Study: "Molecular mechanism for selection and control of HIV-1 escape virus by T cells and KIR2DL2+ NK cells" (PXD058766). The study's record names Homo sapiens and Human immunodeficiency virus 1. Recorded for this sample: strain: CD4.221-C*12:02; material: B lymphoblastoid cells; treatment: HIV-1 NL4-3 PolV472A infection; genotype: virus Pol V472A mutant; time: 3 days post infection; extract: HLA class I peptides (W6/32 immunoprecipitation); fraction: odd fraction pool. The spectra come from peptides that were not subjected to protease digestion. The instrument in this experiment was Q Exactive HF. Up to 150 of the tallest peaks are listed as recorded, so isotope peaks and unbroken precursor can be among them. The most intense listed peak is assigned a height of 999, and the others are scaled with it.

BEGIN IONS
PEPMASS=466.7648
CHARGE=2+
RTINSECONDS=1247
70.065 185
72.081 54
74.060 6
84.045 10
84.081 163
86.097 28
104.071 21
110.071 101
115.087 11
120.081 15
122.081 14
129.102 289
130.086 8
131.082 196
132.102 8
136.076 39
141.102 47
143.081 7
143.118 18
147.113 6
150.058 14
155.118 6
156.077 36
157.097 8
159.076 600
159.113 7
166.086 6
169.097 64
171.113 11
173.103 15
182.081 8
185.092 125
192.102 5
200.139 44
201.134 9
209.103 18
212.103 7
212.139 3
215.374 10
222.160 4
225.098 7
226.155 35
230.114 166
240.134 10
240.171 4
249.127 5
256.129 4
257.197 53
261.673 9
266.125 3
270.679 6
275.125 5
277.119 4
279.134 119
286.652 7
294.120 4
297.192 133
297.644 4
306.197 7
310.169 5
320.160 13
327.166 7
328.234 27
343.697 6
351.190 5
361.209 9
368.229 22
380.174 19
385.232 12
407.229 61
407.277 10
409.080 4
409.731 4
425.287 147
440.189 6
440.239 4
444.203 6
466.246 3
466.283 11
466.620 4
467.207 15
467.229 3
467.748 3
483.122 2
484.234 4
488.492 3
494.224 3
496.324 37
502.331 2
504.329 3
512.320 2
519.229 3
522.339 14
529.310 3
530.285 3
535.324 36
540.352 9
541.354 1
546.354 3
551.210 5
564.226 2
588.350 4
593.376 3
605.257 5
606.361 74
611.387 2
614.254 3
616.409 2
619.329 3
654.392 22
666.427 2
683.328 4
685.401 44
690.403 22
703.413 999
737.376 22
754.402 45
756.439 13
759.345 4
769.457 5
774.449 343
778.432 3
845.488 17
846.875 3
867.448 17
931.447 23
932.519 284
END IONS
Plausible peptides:
* SAAPAKKPY (99%)
Calculated mass: 931.5127 Da | Mass error: +2.5 ppm | Share of listed intensity explained: 74% | Backbone bonds with an ion: 8 of 8 | Protein match: Tight junction-associated protein 1 (TJAP1, Q5JTD0) | Position in protein: 3-11 | Taxon: Homo sapiens | Order taken from the database: none
Matched peaks:
* 703.413 = y6
* 159.076 = b2
* 774.449 = y7
* 932.519 = precursor
* 131.082 = a2
* 70.065 = immonium P
* 230.114 = b3
* 84.081 = immonium K-NH3
* 425.287 = int. PAKK
* 297.192 = int. PAK
* 279.134 = y2
* 606.361 = y5
* 169.097 = int. AP
* 407.229 = y3
* 257.197 = int. KK
* 141.102 = int. AP-CO
* 200.139 = int. AK
* 136.076 = immonium Y
* 535.324 = y4
* 226.155 = int. KP
* 328.234 = int. AKK
* 368.229 = int. APAK
* 654.392 = b7
* 845.488 = y8
* 522.339 = int. PAKKP
* 115.087 = int. AA-CO
* 240.134 = int. AAP
* 182.081 = y1
* 327.166 = b4
* 143.081 = int. AA
* 212.103 = b3-H2O
* 343.697 = y6-NH3 2+